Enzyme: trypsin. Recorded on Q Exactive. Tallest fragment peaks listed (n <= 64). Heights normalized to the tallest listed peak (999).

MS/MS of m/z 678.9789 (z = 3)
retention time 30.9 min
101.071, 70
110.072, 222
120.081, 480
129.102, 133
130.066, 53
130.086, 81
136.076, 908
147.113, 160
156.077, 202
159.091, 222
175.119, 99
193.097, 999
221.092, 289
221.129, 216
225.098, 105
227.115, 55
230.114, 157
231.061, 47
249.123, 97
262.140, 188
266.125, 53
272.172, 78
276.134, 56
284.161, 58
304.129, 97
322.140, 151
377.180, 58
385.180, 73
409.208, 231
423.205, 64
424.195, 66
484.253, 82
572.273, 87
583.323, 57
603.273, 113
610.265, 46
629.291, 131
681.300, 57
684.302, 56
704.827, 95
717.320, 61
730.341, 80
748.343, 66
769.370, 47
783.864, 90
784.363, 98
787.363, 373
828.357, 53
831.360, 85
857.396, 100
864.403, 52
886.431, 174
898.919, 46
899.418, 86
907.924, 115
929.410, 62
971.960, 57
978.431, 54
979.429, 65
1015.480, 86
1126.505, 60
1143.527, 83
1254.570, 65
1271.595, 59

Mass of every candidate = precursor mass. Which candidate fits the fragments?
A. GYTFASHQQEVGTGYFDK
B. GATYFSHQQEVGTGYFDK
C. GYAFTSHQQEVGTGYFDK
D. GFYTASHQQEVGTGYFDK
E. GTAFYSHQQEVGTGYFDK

GYTFASHQQEVGTGYFDK, labeled A.

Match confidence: 99%
Peak assignments:
193.10	a2
136.08	imm. Y
120.08	imm. F
787.36	y7
221.09	b2
409.21	y3
110.07	imm. H
221.13	internal-TF-CO
262.14	y2
886.43	y8
147.11	y1
322.14	b3
129.10	y1-H2O
629.29	y5
907.92	y16(2+)
225.10	internal-SH
857.40	y15(2+)
784.36	y14(2+) M+1
304.13	b3-H2O
249.12	internal-TF
704.83	y12(2+)
783.86	y14(2+)
572.27	y4
1015.48	y9
899.42	y16-H2O(2+) M+1
1143.53	y10
130.09	y1-NH3
730.34	y6
385.18	y7-H2O(2+)
101.07	imm. Q
748.34	y13(2+)
424.20	internal-ASHQ
1254.57	y11-NH3
1126.51	y10-NH3
1271.60	y11
266.13	internal-HQ
898.92	y16-H2O(2+)
Probable co-eluting peptide: DDFFNNPESDR, 2+, precursor 678.28. Ions: y1 175.12, b2 231.06, y3 377.18, y5 603.27, y6 717.32, y7 831.36, y8 978.43